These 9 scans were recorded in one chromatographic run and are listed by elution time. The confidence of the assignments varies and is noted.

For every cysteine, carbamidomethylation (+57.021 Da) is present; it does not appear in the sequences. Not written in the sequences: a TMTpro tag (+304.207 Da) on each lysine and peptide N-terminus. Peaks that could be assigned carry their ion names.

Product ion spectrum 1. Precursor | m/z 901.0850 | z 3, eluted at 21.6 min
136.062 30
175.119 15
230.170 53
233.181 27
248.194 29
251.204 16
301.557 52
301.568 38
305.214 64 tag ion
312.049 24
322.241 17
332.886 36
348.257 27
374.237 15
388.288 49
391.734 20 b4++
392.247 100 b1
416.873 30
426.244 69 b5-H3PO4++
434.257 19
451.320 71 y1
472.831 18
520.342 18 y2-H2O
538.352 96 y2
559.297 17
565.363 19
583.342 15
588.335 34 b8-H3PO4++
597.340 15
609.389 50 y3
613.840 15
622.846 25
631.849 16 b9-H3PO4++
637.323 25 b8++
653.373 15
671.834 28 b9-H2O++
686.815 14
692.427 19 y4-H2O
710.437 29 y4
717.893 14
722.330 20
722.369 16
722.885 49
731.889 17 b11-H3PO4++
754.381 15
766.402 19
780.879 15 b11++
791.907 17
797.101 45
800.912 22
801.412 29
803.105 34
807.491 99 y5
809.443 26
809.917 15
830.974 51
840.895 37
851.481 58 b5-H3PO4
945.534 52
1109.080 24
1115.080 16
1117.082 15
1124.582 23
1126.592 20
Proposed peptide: SPHRS[Phospho]PVQSAES[Phospho]S[Phospho]PTASK - firm, 98%
Modified residues: phosphorylation on S5, phosphorylation on S12 and phosphorylation on S13
Matched intensity: 41%
Protein match: Testis-expressed protein 2 (Tex2, Q6ZPJ0)
Location: 791-808

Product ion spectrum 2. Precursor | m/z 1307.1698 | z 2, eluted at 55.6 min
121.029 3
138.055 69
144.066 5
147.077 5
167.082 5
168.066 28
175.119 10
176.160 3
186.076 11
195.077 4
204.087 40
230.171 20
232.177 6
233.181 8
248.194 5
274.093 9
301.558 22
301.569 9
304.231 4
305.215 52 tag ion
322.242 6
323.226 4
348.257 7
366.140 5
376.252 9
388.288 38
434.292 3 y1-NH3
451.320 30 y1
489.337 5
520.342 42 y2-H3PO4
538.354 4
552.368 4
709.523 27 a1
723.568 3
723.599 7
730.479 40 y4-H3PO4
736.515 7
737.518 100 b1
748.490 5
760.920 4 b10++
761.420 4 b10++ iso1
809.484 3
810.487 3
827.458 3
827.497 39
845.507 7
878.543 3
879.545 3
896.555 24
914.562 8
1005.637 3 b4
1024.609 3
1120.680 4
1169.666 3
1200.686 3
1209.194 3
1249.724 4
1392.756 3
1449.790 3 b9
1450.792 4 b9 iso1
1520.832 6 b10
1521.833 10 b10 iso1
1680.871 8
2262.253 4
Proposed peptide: KPGNNEGSGAPS[Phospho]PLS[Phospho]K at M+1 - good, 90%
Modified residues: phosphorylation on S12 and phosphorylation on S15
Matched intensity: 40%
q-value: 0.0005
Protein match: Clathrin coat assembly protein AP180 (Snap91, Q61548)
Location: 289-304

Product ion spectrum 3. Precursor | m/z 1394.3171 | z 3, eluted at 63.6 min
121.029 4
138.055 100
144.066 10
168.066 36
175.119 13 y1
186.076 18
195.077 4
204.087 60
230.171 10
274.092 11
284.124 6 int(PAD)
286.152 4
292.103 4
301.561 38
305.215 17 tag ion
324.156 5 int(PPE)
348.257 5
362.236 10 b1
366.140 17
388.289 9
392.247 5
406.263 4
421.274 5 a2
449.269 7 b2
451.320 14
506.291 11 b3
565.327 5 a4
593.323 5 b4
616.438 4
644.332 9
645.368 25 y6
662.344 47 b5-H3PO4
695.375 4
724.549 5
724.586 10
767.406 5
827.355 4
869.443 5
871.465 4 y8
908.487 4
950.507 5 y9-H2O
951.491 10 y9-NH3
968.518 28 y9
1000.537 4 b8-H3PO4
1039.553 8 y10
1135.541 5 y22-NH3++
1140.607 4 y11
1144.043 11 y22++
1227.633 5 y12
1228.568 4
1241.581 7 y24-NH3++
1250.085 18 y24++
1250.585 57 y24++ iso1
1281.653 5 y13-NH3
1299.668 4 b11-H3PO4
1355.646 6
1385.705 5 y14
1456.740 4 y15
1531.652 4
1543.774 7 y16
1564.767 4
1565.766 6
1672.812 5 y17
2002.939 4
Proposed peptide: GSGSS[Phospho]PQLANNPADPDREAEEESASASTAPPEGTQLAR at M+2 - firm, 98%
Modified residues: phosphorylation on S5
Matched intensity: 45%
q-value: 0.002
Protein match: Msx2-interacting protein (Spen, Q62504)
Location: 2138-2175

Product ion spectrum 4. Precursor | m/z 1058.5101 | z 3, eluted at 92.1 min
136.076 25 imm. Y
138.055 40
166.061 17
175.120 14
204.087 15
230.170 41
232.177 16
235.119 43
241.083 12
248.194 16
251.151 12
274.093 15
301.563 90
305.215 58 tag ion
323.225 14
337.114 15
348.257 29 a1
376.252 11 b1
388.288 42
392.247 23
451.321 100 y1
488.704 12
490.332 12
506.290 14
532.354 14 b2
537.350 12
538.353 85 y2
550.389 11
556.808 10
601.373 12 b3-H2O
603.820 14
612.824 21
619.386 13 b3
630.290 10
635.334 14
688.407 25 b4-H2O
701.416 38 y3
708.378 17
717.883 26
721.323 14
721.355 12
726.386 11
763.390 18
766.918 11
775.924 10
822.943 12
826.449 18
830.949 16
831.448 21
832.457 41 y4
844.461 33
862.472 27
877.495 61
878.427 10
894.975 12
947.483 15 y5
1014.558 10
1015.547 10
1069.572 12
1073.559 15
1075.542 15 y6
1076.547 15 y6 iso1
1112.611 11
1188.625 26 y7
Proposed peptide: ARSSS[Phospho]S[Phospho]PQHLNVQQLQDMYSK at M+1 - speculative, 35% / ARSS[Phospho]SS[Phospho]PQHLNVQQLQDMYSK at M+1 - speculative, 30% / ARS[Phospho]SSS[Phospho]PQHLNVQQLQDMYSK at M+1 - speculative, 10% / ARSS[Phospho]S[Phospho]SPQHLNVQQLQDMYSK at M+1 - speculative, 10%
Too few site-determining ions to place the modification firmly.
Protein match: Potassium voltage-gated channel subfamily B member 1 (Kcnb1, Q03717)
Location: 515-535

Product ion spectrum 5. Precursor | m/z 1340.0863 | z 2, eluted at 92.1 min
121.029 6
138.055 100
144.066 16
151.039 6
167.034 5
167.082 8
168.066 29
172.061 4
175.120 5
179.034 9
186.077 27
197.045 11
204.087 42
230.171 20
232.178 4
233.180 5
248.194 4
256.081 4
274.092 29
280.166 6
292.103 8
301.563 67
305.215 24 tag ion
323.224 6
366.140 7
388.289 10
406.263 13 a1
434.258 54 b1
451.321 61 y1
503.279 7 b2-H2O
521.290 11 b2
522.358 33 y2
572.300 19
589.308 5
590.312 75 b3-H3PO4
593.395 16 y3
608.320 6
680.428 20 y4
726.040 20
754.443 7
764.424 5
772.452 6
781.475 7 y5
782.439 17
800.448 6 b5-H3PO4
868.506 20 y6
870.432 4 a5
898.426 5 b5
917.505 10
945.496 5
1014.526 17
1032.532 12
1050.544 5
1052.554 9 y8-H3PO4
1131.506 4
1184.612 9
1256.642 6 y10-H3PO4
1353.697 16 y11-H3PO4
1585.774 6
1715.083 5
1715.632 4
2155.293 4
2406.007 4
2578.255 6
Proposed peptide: ESS[Phospho]PLYS[Phospho]PGFS[Phospho]DSTSAAK - fair, 80% / ESS[Phospho]PLY[Phospho]SPGFS[Phospho]DSTSAAK - speculative, 10%
Too few site-determining ions to place the modification firmly.
Protein match: Microtubule-associated protein 1B (Map1b, P14873)
Location: 1787-1804

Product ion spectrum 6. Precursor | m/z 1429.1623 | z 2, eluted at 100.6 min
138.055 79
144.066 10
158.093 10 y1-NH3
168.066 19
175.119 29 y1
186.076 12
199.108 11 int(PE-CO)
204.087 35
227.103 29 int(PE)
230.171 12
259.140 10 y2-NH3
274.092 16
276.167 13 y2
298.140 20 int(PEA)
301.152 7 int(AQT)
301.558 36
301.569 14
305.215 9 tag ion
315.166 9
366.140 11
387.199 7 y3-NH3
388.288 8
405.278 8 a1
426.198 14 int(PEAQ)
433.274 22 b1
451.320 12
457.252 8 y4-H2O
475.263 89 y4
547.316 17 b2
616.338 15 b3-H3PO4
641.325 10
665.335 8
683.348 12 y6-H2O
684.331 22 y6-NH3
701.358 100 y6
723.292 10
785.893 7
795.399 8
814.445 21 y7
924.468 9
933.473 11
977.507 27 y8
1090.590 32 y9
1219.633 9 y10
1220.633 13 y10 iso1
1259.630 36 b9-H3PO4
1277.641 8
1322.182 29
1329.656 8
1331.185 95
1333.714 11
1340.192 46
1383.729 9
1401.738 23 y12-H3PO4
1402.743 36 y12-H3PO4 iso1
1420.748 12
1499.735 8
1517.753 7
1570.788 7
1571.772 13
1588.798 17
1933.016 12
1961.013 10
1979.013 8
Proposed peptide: QNS[Phospho]ATERADS[Phospho]IEIYIPEAQTR at M+1 - good, 85% / QNSAT[Phospho]ERADS[Phospho]IEIYIPEAQTR at M+1 - speculative, 15%
Too few site-determining ions to place the modification firmly.
Modified residues: phosphorylation on S3 and phosphorylation on S10
Matched intensity: 50%
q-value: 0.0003
Protein match: Disks large-associated protein 2 (Dlgap2, Q8BJ42)
Location: 1038-1058

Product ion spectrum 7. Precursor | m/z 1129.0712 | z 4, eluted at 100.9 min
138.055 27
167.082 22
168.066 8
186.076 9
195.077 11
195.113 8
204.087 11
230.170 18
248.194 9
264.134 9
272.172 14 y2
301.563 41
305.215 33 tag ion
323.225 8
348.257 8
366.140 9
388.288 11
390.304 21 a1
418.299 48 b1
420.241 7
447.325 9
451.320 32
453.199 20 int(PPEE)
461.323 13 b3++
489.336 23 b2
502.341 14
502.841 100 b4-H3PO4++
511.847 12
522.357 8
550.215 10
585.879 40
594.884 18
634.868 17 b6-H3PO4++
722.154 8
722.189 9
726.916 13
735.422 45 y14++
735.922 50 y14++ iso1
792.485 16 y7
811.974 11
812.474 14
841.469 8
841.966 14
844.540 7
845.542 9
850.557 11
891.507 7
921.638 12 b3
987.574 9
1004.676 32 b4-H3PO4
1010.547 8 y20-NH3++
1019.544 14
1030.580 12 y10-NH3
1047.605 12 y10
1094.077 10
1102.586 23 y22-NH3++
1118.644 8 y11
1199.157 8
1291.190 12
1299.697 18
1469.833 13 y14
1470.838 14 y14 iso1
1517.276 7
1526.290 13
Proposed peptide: IAKT[Phospho]PS[Phospho]PPEEPS[Phospho]PLPSPTASPNHTLAPASPAPVRPR - speculative, 15% / IAKT[Phospho]PS[Phospho]PPEEPSPLPS[Phospho]PTASPNHTLAPASPAPVRPR - speculative, 15% / IAKT[Phospho]PS[Phospho]PPEEPSPLPSPTAS[Phospho]PNHTLAPASPAPVRPR - speculative, 10% / IAKT[Phospho]PSPPEEPSPLPS[Phospho]PTAS[Phospho]PNHTLAPASPAPVRPR - speculative, 10% / something unlisted - tentative, 50%
Too few site-determining ions to place the modification firmly.

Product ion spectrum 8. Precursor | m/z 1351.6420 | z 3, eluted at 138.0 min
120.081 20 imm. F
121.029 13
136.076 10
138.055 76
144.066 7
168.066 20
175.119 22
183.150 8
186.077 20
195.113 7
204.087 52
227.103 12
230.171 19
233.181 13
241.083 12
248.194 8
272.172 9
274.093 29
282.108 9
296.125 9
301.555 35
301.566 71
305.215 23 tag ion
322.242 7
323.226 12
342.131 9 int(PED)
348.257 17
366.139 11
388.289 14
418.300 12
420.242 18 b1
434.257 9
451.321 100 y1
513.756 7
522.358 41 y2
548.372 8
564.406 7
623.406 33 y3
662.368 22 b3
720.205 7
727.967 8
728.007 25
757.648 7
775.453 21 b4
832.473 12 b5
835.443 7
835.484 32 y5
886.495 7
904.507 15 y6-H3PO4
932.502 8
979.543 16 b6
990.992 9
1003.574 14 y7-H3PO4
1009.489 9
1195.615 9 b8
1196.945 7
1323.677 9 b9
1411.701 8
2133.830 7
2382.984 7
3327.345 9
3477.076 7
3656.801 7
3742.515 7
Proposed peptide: DELLGFTDQSFS[Phospho]PEDAESLSVLSVVS[Phospho]PDTAK at M+1 - speculative, 35% / DELLGFTDQSFSPEDAESLSVLS[Phospho]VVS[Phospho]PDTAK at M+1 - speculative, 25% / DELLGFTDQS[Phospho]FSPEDAESLSVLSVVS[Phospho]PDTAK at M+1 - speculative, 10% / DELLGFTDQSFSPEDAESLS[Phospho]VLSVVS[Phospho]PDTAK at M+1 - speculative, 10% / something unlisted - speculative, 20%
Too few site-determining ions to place the modification firmly.

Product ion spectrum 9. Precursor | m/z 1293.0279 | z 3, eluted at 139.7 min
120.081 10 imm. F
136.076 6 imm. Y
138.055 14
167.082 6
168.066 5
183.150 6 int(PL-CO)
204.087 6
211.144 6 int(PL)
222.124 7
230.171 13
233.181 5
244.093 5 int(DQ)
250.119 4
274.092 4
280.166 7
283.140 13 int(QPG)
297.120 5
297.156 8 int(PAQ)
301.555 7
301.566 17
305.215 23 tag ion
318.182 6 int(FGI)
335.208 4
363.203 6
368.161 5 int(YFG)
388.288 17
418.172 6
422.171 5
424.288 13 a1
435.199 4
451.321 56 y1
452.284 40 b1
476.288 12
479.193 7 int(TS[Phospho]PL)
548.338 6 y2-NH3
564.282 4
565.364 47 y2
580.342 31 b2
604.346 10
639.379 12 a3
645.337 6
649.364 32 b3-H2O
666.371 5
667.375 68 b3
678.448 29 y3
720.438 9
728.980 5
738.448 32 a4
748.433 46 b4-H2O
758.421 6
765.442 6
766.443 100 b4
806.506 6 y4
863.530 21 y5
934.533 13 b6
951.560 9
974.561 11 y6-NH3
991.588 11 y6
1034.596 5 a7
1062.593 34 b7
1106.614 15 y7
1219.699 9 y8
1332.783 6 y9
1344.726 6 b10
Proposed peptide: FQSVPAQPGQTS[Phospho]PLLQYFGILLDQGQLNK at M+1 - good, 85% / FQSVPAQPGQT[Phospho]SPLLQYFGILLDQGQLNK at M+1 - speculative, 10%
Too few site-determining ions to place the modification firmly.
Modified residues: phosphorylation on S12
Matched intensity: 77%

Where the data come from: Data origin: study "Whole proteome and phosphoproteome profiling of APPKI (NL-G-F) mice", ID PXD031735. The sample originates from Mus musculus. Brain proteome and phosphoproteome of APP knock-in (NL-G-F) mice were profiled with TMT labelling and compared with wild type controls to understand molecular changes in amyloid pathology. Conditions of this sample: material: brain. Enzymatic digestion was performed using trypsin. Acquisition details: instrument Q Exactive HF, fragmentation HCD.